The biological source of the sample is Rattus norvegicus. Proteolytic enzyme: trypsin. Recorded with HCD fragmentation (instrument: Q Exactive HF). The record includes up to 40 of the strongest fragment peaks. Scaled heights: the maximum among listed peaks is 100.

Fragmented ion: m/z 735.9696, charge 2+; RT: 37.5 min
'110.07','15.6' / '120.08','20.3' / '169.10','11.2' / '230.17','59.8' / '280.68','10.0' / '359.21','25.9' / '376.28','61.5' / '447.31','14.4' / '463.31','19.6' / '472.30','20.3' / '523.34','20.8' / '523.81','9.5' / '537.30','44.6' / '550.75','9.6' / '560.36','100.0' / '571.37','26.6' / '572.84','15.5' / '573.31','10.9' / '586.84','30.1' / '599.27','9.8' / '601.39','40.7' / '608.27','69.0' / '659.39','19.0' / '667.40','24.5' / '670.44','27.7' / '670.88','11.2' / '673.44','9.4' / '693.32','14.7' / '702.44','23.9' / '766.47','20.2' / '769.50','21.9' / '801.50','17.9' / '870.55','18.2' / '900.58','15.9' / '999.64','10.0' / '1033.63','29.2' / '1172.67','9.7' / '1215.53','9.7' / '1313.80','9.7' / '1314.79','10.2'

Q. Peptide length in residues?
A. It contains 9 residues.

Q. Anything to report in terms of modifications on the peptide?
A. Yes, this peptide has a TMT 6/10/11-plex tag on the N-terminus and a TMT 6/10/11-plex tag on K9.

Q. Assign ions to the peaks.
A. 376.28 -> y1, 601.39 -> y3, 702.44 -> y4, 801.50 -> y5, 900.58 -> y6, 999.64 -> y7, 359.21 -> b1, 472.30 -> b2, 571.37 -> b3, 670.44 -> b4, 769.50 -> b5, 870.55 -> b6, 230.17 -> whole tag

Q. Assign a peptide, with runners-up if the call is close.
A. {"[TMT6plex]-EIVVVTPQK[TMT6plex]": 0.99}

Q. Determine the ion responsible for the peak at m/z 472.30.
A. That peak, m/z 472.30, is b2: the first 2 residues (EI), charge 1+.